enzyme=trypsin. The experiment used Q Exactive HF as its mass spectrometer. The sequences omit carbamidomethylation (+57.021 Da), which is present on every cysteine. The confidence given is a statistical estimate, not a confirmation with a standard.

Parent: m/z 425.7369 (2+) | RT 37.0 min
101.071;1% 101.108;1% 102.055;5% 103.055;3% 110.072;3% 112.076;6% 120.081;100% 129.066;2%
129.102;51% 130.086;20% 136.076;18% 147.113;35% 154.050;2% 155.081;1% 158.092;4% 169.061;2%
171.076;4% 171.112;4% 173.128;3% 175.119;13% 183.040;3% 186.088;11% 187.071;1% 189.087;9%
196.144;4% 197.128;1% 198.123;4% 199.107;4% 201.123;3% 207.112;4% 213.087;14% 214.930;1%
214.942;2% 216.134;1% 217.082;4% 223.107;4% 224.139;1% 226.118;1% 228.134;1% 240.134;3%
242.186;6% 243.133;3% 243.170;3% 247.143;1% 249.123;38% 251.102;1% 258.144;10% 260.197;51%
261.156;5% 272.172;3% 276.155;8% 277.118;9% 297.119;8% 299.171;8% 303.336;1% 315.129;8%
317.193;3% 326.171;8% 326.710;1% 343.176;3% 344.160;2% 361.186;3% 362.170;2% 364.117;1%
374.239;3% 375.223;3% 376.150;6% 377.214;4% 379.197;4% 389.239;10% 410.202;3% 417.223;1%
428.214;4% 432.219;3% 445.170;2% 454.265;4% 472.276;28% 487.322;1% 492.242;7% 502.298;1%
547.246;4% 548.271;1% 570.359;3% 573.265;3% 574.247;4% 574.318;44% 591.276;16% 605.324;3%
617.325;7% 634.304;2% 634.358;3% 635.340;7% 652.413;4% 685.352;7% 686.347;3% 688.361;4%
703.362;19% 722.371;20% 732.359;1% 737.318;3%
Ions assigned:
ion	m/z
a1+	101.11
y1-H2O+	129.10
y1-NH3+	130.09
imm Y	136.08
y1+	147.11
b2-H2O+	198.12
b2-NH3+	199.11
b2+	216.13
y2-H2O+	242.19
y2-NH3+	243.17
y2+	260.20
int. PDL	326.17
b3-H2O+	361.19
b3-NH3+	362.17
y3+	375.22
int. YPD	376.15
b3+	379.20
prec-NH3++	417.22
y4-H2O+	454.27
y4+	472.28
b5-H2O+	573.27
b5-NH3+	574.25
b5+	591.28
y5-H2O+	617.33
y5+	635.34
b6-H2O+	686.35
y6+	722.37
Peptide: KSYPDLK
Conf.: near certain
Next best: none
Modified residues: none | Monoisotopic mass: 849.4596 Da